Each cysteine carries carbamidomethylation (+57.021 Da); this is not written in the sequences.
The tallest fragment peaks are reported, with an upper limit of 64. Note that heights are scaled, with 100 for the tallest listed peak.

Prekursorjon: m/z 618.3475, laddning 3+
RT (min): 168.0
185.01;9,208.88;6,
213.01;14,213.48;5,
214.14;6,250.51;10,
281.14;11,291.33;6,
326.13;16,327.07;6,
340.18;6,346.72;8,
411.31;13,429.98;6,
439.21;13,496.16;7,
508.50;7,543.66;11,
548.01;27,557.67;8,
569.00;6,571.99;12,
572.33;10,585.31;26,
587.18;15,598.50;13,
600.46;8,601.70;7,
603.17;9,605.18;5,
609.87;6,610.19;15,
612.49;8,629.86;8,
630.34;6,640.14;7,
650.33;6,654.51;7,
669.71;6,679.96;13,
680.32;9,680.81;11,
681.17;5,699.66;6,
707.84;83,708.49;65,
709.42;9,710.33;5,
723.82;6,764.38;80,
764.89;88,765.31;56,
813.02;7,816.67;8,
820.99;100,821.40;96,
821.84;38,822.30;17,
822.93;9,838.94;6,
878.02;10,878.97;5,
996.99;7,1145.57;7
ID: KVPVMIHRAILGSM[Oxidation]ER
Est. probability: 75%
Observed mass: 1852.021 Da
Peak assignments: 708.49 y6 | 821.40 y7 | 411.31 y7²⁺ | 764.89 y13²⁺ | 213.01 b4²⁺ | 1145.57 b10 | 629.86 b11²⁺ | 612.49 precursor-H2O³⁺ | 709.42 y6 isotope

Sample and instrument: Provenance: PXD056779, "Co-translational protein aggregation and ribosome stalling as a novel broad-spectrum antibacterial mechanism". The sample was taken from Escherichia coli. The digestion used trypsin. Instrument used: LTQ Orbitrap Elite. Fragment masses are of low resolution, good to about 0.5 m/z.